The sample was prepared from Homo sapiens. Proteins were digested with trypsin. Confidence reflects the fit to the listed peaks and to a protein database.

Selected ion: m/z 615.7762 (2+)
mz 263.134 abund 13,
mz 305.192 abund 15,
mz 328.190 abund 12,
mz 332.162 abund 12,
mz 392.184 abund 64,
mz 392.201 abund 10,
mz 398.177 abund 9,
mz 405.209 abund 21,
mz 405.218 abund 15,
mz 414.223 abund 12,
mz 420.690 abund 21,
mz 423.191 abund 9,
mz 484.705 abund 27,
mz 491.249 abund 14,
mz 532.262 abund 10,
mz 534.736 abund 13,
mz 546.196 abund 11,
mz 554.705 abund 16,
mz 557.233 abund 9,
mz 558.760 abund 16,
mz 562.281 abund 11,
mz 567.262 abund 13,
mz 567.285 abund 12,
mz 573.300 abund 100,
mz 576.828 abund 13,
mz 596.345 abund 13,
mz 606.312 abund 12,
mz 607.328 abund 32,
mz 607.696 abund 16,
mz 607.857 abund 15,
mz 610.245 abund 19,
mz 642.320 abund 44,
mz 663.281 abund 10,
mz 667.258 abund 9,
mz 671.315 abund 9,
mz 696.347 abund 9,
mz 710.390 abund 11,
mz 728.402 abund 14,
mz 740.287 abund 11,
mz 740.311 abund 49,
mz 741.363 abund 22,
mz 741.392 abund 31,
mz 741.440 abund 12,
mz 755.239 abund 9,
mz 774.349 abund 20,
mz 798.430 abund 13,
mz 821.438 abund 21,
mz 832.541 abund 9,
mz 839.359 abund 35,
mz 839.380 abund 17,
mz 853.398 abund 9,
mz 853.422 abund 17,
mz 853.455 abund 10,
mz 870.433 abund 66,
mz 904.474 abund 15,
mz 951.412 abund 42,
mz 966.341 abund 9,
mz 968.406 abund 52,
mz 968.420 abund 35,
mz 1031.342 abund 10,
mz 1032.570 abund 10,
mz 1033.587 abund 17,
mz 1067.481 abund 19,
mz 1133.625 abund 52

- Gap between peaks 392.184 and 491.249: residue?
  They sit 99.065 apart, and that matches valine (V) (residue mass 99.068).

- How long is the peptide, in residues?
  Peptide length = 10 residues.

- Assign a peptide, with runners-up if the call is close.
  YVEVS[Phospho]PATER
Est. probability: 99%

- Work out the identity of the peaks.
  263.134 -> b2, 392.184 -> b3, 405.209 -> y3, 484.705 -> y8 2+, 491.249 -> b4, 573.300 -> y5, 642.320 -> y6-H3PO4, 740.287 -> y6, 741.392 -> y7-H3PO4, 839.359 -> y7, 870.433 -> y8-H3PO4, 968.406 -> y8, 1067.481 -> y9

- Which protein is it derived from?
  RNA-binding protein 12 (RBM12, Q9NTZ6), residues 371 to 380.